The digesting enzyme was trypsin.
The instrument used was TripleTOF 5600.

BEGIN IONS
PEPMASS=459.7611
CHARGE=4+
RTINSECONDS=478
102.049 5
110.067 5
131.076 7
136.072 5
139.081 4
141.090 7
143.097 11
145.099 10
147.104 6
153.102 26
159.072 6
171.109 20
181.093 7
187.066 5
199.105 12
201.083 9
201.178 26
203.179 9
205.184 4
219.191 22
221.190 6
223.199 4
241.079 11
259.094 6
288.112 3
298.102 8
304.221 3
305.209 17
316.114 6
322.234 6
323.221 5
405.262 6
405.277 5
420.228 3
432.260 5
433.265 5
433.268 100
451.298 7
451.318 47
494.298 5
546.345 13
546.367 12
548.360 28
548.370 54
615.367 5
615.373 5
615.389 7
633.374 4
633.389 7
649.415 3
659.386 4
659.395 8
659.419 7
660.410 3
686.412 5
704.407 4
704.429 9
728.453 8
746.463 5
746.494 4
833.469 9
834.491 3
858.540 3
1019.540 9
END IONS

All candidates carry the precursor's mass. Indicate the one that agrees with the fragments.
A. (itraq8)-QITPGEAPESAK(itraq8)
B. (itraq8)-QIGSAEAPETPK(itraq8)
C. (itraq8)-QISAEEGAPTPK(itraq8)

C - (itraq8)-QISAEEGAPTPK(itraq8).

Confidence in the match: confident
Matched peaks:
m/z 241.079: internal-EE-H2O
m/z 259.094: internal-EE
m/z 298.102: internal-EEG-H2O
m/z 316.114: internal-EEG
m/z 405.277: a1
m/z 433.268: b1
m/z 451.318: y1
m/z 546.345: b2
m/z 548.370: y2
m/z 615.373: b3-H2O
m/z 633.389: b3
m/z 649.415: y3
m/z 686.412: b4-H2O
m/z 704.429: b4
m/z 728.453: y4-H2O
m/z 746.463: y4
m/z 833.469: b5
m/z 1019.540: b7